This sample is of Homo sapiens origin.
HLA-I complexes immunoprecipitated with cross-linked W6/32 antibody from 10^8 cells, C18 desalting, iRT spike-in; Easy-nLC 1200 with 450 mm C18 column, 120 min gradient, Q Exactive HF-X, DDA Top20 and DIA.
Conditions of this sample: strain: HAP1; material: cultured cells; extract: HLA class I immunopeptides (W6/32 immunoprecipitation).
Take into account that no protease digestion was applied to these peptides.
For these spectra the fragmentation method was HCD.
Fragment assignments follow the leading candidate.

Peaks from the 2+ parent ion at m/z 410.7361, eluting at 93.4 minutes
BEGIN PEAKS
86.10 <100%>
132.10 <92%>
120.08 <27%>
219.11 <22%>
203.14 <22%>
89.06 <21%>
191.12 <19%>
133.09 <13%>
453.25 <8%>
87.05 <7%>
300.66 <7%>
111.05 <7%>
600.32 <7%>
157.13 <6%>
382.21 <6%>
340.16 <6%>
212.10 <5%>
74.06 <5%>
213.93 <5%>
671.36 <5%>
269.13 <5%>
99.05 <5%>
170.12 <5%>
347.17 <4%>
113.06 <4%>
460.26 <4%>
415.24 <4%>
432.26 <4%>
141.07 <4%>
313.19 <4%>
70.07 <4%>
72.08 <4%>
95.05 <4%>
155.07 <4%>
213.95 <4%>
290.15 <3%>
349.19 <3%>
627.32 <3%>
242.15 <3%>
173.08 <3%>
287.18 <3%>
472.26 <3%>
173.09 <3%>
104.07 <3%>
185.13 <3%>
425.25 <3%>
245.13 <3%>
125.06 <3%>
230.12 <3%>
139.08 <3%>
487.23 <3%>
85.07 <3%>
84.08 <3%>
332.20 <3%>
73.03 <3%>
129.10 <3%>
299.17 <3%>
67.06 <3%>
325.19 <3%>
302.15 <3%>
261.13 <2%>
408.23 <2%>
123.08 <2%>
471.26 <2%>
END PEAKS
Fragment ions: Imm-T (74.06) | Imm-L/I (86.10) | Imm-F (120.08) | y1 (132.10) | int. TA (173.09) | y2-H2O (185.13) | a2 (191.12) | y2 (203.14) | int. AGT-H2O (212.10) | b2 (219.11) | int. AGT (230.12) | int. ALG (242.15) | int. LGAG (299.17) | int. ALGA (313.19) | b3 (332.20) | a5 (432.26) | b5 (460.26) | y6-H2O (471.26) | b7-H2O (600.32) | b8-H2O (671.36)
Assignment: FALGAGTAL [more likely than not, 80%]; alternatively AFAAVSAAI [less likely, 15%]